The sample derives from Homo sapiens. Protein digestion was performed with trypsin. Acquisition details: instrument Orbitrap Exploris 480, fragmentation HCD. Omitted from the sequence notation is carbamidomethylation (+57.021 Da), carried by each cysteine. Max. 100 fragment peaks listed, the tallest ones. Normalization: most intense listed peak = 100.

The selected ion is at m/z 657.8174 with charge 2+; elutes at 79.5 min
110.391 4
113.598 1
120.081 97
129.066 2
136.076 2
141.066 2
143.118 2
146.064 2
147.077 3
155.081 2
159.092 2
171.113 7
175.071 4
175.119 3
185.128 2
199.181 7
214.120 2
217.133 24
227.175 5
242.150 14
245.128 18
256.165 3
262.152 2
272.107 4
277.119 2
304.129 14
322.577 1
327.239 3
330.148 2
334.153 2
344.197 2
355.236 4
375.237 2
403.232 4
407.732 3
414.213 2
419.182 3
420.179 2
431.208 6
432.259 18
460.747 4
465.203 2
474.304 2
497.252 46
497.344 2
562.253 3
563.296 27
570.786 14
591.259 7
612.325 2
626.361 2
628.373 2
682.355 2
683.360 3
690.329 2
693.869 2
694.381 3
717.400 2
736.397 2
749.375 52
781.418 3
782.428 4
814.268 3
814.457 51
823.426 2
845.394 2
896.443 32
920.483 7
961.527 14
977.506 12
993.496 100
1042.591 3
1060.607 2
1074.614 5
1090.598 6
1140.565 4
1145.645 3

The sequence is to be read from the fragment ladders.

The precursor ion (m/z 657.8174, charge 2+) has a neutral mass of 1313.620 Da.

Series: y; read from: C-terminus; start: water plus a proton (19.018):
y1 175.119: +156.101 = R
y2 262.152: +87.033 = S
y3 375.237: +113.085 = L/I
y4 432.259: +57.022 = G
y5 563.296: +131.037 = M
y6 749.375: +186.079 = W
y7 896.443: +147.068 = F
y8 993.496: +97.053 = P
y9 1140.565: +147.069 = F
MH+ exceeds the last y ion by 174.06, corresponding to a gap consistent with S + S

Sequence with mass gaps: {174.06}FPFWMGLSR. I and L are not distinguished.

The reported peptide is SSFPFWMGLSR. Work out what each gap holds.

SS weighs 174.064, for the gap of 174.06.
Its calculated mass is 1313.623 Da, and the precursor gives 1313.620.

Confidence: almost certain, 99%
Annotation:
m/z 120.081: imm. F
m/z 143.118: int. GL-28
m/z 147.077: a2
m/z 159.092: imm. W
m/z 171.113: int. GL
m/z 175.071: b2
m/z 175.119: y1
m/z 217.133: int. FP-28
m/z 245.128: int. FP
m/z 262.152: y2
m/z 304.129: b3-18
m/z 334.153: int. FW
m/z 375.237: y3
m/z 431.208: int. PFW
m/z 432.259: y4
m/z 497.252: y8(2+)
m/z 563.296: y5
m/z 570.786: y9(2+)
m/z 749.375: y6
m/z 896.443: y7
m/z 993.496: y8
m/z 1140.565: y9